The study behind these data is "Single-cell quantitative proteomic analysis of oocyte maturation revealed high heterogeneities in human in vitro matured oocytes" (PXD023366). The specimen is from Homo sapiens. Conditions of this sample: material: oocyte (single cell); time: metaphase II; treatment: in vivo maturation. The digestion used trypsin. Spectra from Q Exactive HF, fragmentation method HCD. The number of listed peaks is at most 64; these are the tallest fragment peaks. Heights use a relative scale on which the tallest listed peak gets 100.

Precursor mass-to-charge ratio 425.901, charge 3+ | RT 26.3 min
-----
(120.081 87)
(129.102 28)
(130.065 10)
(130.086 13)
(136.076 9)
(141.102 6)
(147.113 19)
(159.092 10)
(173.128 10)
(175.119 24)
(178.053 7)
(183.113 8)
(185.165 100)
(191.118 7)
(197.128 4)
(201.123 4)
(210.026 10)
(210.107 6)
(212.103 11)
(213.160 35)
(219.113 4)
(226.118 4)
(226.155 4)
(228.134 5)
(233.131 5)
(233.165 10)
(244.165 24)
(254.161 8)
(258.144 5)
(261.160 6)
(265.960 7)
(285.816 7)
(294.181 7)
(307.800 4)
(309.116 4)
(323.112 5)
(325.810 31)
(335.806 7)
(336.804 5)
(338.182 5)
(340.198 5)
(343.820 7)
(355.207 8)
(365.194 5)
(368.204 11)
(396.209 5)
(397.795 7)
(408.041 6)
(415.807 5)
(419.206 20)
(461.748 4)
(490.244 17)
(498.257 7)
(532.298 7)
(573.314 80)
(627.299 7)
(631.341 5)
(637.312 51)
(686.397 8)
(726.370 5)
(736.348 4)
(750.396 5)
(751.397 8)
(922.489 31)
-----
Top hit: RPNFQFLEPK
Probability: 0.99
Mods: none
Elemental formula: C60H90N16O15
Calculated monoisotopic mass: 1274.6772 Da
Matched intensity: 22%
Bonds covered: 4 of 9
Source protein: Protein ZAR1-like (ZAR1L, A6NP61)
Species: Homo sapiens
Labelled peaks: imm(F) 120.081; y1-18 129.102; y1-17 130.086; y1 147.113; y2-18 226.155; y2 244.165; b2 254.161; b3 368.204
Looks chimeric with: IVLNPNKPVVEWHR, charge 4, m/z 426.00; its peaks: y1 175.119; b2 213.160; y3 498.257; y4 627.299; y5 726.370; y7 922.489